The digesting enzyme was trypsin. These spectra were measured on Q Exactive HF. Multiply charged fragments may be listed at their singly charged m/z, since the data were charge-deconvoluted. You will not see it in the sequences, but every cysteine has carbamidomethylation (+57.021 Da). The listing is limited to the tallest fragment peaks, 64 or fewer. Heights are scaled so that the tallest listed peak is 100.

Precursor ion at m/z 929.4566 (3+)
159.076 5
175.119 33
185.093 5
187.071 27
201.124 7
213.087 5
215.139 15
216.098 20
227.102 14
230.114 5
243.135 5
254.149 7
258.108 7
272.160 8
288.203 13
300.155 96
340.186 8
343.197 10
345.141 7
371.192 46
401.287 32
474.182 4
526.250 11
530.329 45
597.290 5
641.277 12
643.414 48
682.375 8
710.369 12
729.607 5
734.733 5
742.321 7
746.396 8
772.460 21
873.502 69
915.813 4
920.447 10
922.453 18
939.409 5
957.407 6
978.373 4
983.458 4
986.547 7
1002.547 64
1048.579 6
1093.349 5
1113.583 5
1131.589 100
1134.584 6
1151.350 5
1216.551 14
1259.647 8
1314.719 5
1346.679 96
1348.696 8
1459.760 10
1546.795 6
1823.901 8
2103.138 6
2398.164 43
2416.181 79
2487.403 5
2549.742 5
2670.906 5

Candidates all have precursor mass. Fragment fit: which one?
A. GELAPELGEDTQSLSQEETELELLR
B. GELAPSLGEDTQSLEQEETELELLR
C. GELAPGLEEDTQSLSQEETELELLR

The answer is A. b and y ions matched to peaks: 19 for A, 14 for B and 17 for C.

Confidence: 99%
Annotated peaks:
| m/z | ion |
|---|---|
| 1131.589 | y9 |
| 300.155 | b3 |
| 1346.679 | y11 |
| 2416.181 | y21 |
| 873.502 | y7 |
| 1002.547 | y8 |
| 643.414 | y5 |
| 371.192 | b4 |
| 530.329 | y4 |
| 2398.164 | y21-18 |
| 175.119 | y1 |
| 401.287 | y3 |
| 187.071 | b2 |
| 772.460 | y6 |
| 216.098 | int. QS |
| 215.139 | int. EL-28 |
| 227.102 | int. PE |
| 288.203 | y2 |
| 710.369 | b7 |
| 641.277 | int. PELGED |
| 526.250 | int. PELGE |
| 343.197 | a4 |
| 1459.760 | y12 |
| 1259.647 | y10 |
| 340.186 | int. PEL |
| 682.375 | a7 |
| 272.160 | a3 |
| 201.124 | int. SL |
| 258.108 | int. QE |
| 345.141 | int. DTQ |
| 1546.795 | y13 |
| 159.076 | a2 |
| 1113.583 | y9-18 |
| 243.135 | int. EL |
| 597.290 | b6 |
| 230.114 | int. TQ |
| 474.182 | int. EDTQ |